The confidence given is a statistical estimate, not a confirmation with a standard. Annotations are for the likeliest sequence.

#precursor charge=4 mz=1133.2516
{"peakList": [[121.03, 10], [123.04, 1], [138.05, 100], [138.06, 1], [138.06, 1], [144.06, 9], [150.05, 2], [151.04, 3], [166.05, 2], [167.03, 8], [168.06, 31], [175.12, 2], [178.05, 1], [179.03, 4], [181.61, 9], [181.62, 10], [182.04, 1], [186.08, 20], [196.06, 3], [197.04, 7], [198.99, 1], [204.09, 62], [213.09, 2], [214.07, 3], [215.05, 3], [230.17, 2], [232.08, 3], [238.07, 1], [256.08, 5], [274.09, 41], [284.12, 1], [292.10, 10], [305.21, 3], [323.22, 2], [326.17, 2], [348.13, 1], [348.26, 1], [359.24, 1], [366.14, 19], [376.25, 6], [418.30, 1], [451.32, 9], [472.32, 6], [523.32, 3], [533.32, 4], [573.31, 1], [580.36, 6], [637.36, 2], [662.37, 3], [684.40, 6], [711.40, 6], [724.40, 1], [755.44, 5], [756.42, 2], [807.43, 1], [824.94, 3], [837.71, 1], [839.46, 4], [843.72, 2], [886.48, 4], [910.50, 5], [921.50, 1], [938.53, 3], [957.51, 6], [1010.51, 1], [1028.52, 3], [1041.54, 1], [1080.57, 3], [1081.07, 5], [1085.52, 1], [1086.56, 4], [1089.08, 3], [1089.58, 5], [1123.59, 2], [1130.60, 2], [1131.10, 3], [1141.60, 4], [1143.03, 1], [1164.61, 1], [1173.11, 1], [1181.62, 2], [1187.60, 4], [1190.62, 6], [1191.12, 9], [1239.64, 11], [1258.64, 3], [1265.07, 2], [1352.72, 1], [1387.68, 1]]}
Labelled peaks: 138.05 -> HexNAc fragment, 144.06 -> HexNAc fragment, 168.06 -> HexNAc-2H2O, 186.08 -> HexNAc-H2O, 204.09 -> HexNAc, 305.21 -> intact tag, 348.26 -> a1, 366.14 -> HexHexNAc, 376.25 -> b1, 451.32 -> y1, 523.32 -> b2, 580.36 -> y2, 637.36 -> b3, 711.40 -> y3, 724.40 -> b4, 807.43 -> b5-H2O, 839.46 -> y4, 910.50 -> y5, 921.50 -> b6-NH3, 938.53 -> b6, 1041.54 -> y6, 1089.08 -> Y0^2, 1089.58 -> Y0^2 isotope, 1190.62 -> Y1^2, 1191.12 -> Y1^2 isotope, 1239.64 -> y8, 1352.72 -> y9
Peptide: [TMTpro]-AFNSTLPTMAQMEK[TMTpro], glycosylated (about 2353 Da of glycan, composition uncertain)
Reliability: 0.90

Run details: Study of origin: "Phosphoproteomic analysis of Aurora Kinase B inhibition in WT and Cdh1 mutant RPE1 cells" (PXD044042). The sample derives from Homo sapiens. Sample conditions: strain: RPE1; material: cells; tmt mix: wild type and Cdh1 mutant, barasertib and untreated. For digestion, trypsin was used. Acquisition: HCD on Orbitrap Eclipse.